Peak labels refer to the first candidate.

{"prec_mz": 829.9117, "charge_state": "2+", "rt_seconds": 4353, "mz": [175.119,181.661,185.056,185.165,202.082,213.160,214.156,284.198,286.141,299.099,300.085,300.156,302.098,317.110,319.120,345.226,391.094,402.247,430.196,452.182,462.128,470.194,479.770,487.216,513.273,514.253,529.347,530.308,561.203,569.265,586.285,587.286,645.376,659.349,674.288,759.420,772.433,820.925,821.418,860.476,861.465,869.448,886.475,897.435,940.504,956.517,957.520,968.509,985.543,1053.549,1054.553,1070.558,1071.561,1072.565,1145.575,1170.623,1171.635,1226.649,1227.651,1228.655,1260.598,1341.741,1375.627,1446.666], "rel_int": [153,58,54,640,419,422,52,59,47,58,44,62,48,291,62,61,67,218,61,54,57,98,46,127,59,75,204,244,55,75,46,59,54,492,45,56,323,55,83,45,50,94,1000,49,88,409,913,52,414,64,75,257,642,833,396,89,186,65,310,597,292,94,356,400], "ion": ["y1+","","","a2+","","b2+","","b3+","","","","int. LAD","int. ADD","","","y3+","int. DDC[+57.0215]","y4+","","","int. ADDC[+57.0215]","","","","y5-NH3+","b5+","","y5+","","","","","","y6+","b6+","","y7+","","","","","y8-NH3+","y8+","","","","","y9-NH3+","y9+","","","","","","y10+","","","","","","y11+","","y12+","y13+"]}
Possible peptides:
1. VLADDC[+57.0215]VNLEQGGLR (very high, 99%)
Molecular formula: C68H115N21O25S
Intensity explained: 47%
Backbone bonds with an ion: 12 of 14
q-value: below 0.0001
Neutral mass: 1657.809 Da
Likely interfering peptide: NSDLGVNPTNDGALIR, 2+, precursor 828.42. Ions: 202.082 (b2+); 317.110 (b3+); 430.196 (b4+); 487.216 (b5+); 529.347 (y5+); 586.285 (b6+); 956.517 (y9+); 1070.558 (y10+); 1226.649 (y12+)

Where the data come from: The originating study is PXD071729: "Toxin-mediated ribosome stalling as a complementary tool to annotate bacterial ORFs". The sample material stems from Mycobacterium tuberculosis H37Rv. Proteins were digested with trypsin. Spectrometer: Orbitrap Eclipse.